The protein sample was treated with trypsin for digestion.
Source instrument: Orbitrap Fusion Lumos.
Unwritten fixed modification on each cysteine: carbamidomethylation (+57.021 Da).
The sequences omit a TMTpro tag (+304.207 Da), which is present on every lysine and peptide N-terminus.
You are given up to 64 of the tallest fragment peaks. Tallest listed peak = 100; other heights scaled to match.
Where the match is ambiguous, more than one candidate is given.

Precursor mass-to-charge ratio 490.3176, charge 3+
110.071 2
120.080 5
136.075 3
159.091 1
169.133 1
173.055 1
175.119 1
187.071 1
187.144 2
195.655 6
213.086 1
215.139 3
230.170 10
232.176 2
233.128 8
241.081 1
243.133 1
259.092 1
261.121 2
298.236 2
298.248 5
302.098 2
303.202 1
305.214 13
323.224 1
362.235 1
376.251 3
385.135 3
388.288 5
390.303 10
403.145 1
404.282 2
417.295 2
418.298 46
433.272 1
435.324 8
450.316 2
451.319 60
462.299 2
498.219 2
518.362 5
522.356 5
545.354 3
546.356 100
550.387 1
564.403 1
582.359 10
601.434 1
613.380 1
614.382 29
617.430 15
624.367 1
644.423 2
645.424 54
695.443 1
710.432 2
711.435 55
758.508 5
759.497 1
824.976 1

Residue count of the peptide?
7 residues long.

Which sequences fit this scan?
IQVLPYK
Match confidence: very high, 99%

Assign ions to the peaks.
451.32 y1 | 614.38 y2 | 711.44 y3 | 462.30 y5++ | 418.30 b1 | 546.36 b2 | 645.42 b3 | 758.51 b4 | 390.30 a1 | 518.36 a2 | 617.43 a3 | 233.13 int. PY-CO | 261.12 int. PY | 136.08 immonium Y | 305.21 intact tag

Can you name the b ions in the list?
b1, b2, b3 and b4.

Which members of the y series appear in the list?
y1, y2, y3 and y5.

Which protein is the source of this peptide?
Xaa-Pro aminopeptidase 1 (Xpnpep1, Q6P1B1), residues 263 to 269.

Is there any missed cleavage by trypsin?
There are none.